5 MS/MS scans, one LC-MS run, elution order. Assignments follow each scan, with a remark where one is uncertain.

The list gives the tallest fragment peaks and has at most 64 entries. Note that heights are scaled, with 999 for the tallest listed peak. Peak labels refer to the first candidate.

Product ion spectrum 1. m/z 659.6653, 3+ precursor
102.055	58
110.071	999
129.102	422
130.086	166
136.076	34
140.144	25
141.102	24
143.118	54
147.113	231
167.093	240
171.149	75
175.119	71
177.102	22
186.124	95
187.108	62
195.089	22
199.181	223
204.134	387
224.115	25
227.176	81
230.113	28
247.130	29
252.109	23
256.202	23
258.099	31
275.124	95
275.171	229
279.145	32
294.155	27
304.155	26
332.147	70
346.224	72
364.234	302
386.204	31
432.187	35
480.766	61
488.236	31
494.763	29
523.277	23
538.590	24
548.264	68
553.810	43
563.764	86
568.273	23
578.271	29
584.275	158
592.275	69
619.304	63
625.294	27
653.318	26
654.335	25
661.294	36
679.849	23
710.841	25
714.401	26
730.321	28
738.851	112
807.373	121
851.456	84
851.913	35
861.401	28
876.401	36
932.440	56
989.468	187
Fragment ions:
110.071  immonium H
129.102  y(1)-H2O
204.134  y(2)
364.234  b(3)
167.093  HG-CO internal
147.113  y(1)
275.171  y(3)
199.181  a(2)
989.468  y(11)
130.086  y(1)-NH3
584.275  y(17)^3
807.373  y(16)^2
186.124  y(2)-H2O
275.124  HH internal
563.764  y(12)^2
851.456  b(7)
227.176  b(2)
346.224  b(3)-H2O
332.147  HH[Carbamidomethyl] internal
548.264  y(6)
619.304  y(7)
187.108  y(2)-NH3
102.055  immonium E
932.440  y(10)
851.913  b(16)^2
488.236  HH[Carbamidomethyl]GV internal
386.204  y(4)-H2O
247.130  HH-CO internal
494.763  b(8)^2
861.401  y(9)
294.155  GVH internal
714.401  b(6)
224.115  H[Carbamidomethyl]G-CO internal
538.590  y(16)^3
523.277  b(9)^2
252.109  H[Carbamidomethyl]G internal
679.849  b(12)^2
195.089  HG internal
ID: LIHH[Carbamidomethyl]GVHHGANQAGSEAGK
Assignment confidence: tentative
Competing matches: LIHHGVH[Carbamidomethyl]HGANQAGSEAGK (doubtful); LIHHGVHH[Carbamidomethyl]GANQAGSEAGK (doubtful)
The doubt is over which residue is modified.

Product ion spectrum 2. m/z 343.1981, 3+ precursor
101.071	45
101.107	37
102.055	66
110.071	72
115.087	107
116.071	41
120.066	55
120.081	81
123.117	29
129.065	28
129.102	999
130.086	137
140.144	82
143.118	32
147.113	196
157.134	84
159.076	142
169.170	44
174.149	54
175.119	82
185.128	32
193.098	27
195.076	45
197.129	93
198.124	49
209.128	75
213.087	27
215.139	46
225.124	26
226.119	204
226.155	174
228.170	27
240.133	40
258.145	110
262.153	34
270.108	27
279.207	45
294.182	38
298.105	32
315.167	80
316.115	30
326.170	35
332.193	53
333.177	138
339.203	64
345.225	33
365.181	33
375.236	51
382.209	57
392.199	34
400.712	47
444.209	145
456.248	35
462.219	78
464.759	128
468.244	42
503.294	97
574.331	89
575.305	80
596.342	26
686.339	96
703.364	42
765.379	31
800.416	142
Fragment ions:
129.102  y(1)-H2O
147.113  y(1)
444.209  y(3)-H2O
800.416  y(6)
333.177  y(2)
130.086  y(1)-NH3
464.759  y(7)^2
686.339  y(5)-NH3
315.167  y(2)-H2O
575.305  y(4)
462.219  y(3)
102.055  immonium E
339.203  b(6)-H2O^2
400.712  y(6)^2
101.071  immonium Q
703.364  y(5)
468.244  PQLE internal
101.107  immonium K
456.248  y(7)-NH3^2
392.199  y(6)-NH3^2
228.170  b(2)
ID: VKPQLEE[Carbamidomethyl]K
Assignment confidence: fairly confident

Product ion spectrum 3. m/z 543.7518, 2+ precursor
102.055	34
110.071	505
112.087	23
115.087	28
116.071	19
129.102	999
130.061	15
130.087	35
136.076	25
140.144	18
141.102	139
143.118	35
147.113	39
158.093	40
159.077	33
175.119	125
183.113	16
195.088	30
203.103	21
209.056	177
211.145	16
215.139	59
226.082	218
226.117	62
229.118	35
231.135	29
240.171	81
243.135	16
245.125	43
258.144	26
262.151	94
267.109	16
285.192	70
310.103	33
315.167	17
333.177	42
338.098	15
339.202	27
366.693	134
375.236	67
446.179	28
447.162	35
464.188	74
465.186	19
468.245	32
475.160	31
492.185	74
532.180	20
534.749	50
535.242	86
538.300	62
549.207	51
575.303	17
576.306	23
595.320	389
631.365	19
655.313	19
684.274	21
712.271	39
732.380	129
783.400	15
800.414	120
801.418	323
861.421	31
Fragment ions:
110.071  immonium H
595.320  y(5)
226.082  b(2)
209.056  b(2)-NH3
366.693  y(6)^2
732.380  y(6)
175.119  y(1)
262.151  y(2)
535.242  p-NH3^2
464.188  a(4)
492.185  b(4)
375.236  y(3)
538.300  y(4)
549.207  b(5)
534.749  p-H2O^2
245.125  y(2)-NH3
158.093  y(1)-NH3
712.271  b(6)
102.055  immonium E
475.160  b(4)-NH3
861.421  y(7)
195.088  HG internal
136.076  immonium Y
112.087  immonium R-NH3
684.274  a(6)
532.180  b(5)-NH3
267.109  EH internal
338.098  b(3)-NH3
ID: QD[Dehydrated]EHGYISR
Assignment confidence: fairly confident

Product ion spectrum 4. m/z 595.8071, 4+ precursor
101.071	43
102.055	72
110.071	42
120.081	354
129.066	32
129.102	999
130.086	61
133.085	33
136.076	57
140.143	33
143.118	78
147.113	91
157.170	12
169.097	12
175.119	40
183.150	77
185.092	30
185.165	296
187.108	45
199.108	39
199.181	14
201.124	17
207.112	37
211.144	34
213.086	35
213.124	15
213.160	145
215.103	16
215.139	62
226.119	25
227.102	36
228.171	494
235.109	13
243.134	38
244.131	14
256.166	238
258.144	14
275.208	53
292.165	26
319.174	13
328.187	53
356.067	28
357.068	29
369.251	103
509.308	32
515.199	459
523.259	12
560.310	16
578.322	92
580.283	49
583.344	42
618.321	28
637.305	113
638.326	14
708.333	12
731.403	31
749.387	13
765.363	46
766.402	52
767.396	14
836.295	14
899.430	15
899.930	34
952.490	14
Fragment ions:
129.102  a(1)
228.171  a(2)
185.165  VI-CO internal
256.166  b(2)
213.160  VI internal
369.251  b(3)
147.113  y(1)
102.055  immonium E
130.086  y(1)-NH3
136.076  immonium Y
275.208  y(2)
328.187  IVD internal
766.402  y(6)
187.108  SV internal
101.071  immonium Q
583.344  b(5)
199.108  PE-CO internal
207.112  AY-CO internal
227.102  PE internal
213.086  DP internal
509.308  y(4)
185.092  DP-CO internal
292.165  YK internal
215.103  VD internal
899.430  y(15)^2
258.144  KE internal
749.387  y(6)-NH3
235.109  AY internal
169.097  SV-H2O internal
ID: [Carbamidomethyl]-VVIVDPETNKEM[Oxidation]SVQEAYKK
Assignment confidence: doubtful

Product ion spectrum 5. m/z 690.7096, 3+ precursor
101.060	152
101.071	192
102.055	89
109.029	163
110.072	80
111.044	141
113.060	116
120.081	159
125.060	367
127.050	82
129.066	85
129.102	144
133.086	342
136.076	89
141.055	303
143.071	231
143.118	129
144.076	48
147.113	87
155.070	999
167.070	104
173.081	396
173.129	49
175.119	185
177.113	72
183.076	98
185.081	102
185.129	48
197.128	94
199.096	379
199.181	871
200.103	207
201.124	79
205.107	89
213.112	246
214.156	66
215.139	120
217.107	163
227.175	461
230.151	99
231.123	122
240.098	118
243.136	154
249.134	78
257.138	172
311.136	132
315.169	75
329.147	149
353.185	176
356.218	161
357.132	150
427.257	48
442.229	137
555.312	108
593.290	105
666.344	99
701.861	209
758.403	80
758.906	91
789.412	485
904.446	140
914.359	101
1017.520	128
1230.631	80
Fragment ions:
199.181  a(2)
789.412  y(6)
227.175  b(2)
701.861  y(13)^2
101.071  immonium Q
175.119  y(1)
356.218  b(3)
329.147  EAQ internal
904.446  y(7)
442.229  LEAQ internal
311.136  EAQ-H2O internal
1017.520  y(8)
555.312  b(5)
593.290  y(4)
666.344  y(12)^2
758.906  y(14)^2 13C
102.055  immonium E
1230.631  y(11)
110.072  immonium H
758.403  y(14)^2
427.257  b(4)
ID: LLEAQIATGGVIDPVHSH[Carbamidomethyl]R
Assignment confidence: doubtful
Competing matches: LLEAQIATGGVIDPVH[Carbamidomethyl]SHR (doubtful)
The doubt is over which residue is modified.

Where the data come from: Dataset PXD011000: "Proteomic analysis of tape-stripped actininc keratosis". organism=Homo sapiens. The study evaluates tape stripping of the stratum corneum as a non-invasive way to profile the skin proteome in actinic keratosis. Tape strips from lesional and normal skin of five patients were analysed by label-free LC-MS/MS, each in two technical replicate injections. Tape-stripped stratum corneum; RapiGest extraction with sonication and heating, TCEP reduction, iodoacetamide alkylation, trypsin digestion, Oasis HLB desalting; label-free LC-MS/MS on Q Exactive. The sample: material: skin stratum corneum (tape strip); clinical group: actinic keratosis lesion. Proteins were digested with trypsin. Spectra were recorded on Q Exactive using HCD fragmentation.